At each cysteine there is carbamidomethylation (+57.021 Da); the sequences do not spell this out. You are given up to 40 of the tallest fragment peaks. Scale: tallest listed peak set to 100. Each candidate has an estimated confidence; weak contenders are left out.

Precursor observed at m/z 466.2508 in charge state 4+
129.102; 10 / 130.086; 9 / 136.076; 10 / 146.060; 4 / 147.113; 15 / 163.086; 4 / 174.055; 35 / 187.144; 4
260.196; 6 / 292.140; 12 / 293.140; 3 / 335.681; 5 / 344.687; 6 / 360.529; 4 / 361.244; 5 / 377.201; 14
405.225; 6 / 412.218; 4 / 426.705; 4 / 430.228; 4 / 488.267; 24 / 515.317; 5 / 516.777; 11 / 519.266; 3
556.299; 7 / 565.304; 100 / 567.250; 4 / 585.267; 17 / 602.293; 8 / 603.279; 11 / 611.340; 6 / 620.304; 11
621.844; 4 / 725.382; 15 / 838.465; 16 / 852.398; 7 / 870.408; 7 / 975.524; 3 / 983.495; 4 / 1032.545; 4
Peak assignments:
129.102,y1-18
130.086,y1-17
136.076,imm Y
147.113,y1
163.086,a1
260.196,y2
292.140,int(PGH)
361.244,y3
377.201,y10(3+)
405.225,int(IPGH)
430.228,int(KEAT)
488.267,y8(2+)
516.777,y9(2+)
519.266,int(PGHLN)
556.299,y10-18(2+)
565.304,y10(2+)
602.293,b5-18
603.279,b5-17
611.340,y5
620.304,b5
621.844,y11(2+)
725.382,y6
838.465,y7
975.524,y8
1032.545,y9
Peptide call: W[Trp->Kynurenin]KEATIPGHLNSYTIK
Confidence: 85%
Calculated mass: 1860.9734 Da; Error: +0.4 ppm; Backbone bonds with an ion: 10 of 15; Protein's organism: Homo sapiens; Order not shown by the fragments: W1-T5, S12-Y13

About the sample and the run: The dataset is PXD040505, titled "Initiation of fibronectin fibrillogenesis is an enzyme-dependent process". Sample source (organism): Homo sapiens. Digestion protease: trypsin. The experiment used HCD for fragmentation.